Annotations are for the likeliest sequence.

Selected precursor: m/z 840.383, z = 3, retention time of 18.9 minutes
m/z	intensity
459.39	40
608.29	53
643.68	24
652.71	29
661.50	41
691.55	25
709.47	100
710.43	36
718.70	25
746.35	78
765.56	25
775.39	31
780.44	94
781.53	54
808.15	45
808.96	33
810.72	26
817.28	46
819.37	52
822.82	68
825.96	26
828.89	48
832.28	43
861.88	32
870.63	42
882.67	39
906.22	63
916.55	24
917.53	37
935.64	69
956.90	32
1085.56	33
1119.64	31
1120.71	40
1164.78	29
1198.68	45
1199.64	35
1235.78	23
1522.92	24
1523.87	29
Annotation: y6 608.29 | y7 +T 709.47 | y8 +A 780.44 | y9 +H 917.53 | y9^2 459.39 | y11 +DS 1119.64 | y13^2 +TT 661.50 | y14^2 +D 718.70 | y15 +S 1523.87 | y16^2 +N 819.37 | b6 882.67 | b9 +NSD 1198.68 | b14^2 870.63 | b15^2 +A 906.22 | b16^2 +T 956.90 | y16-H2O^2 810.72 | b20-H2O^2 1120.71 | y13-H2O^2 or y13-NH3^2 652.71 | y7 isotope 710.43 | y8 isotope 781.53 | b9 isotope 1199.64
Putative peptide: [TMT6plex]-YSISSDNSDTTDSHATSTSASR (90%)
Mods: a TMT 6/10/11-plex tag on the N-terminus; Theoretical neutral mass: 2518.1258 Da; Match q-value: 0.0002; Source protein: E3 ubiquitin-protein ligase Jade-2 (JADE2, Q9NQC1); Protein's organism: Homo sapiens; Order taken from the database: Y1-D6, D12-S13, S17-R22

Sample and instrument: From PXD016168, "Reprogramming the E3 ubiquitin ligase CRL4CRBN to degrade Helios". The specimen is from Homo sapiens. The sample: run type: fraction series; strain: Jurkat; material: cells; health: T-cell acute lymphoblastic leukemia cell line; time: 4 hours; tmt channels: vehicle (DMSO) x3, ALV1 1 µM, ALV2 1 µM; fraction: 18. Digestion was done with trypsin. Instrument: Orbitrap Fusion Lumos; fragmentation: CID. The fragment scans are low resolution (about ±0.5 m/z).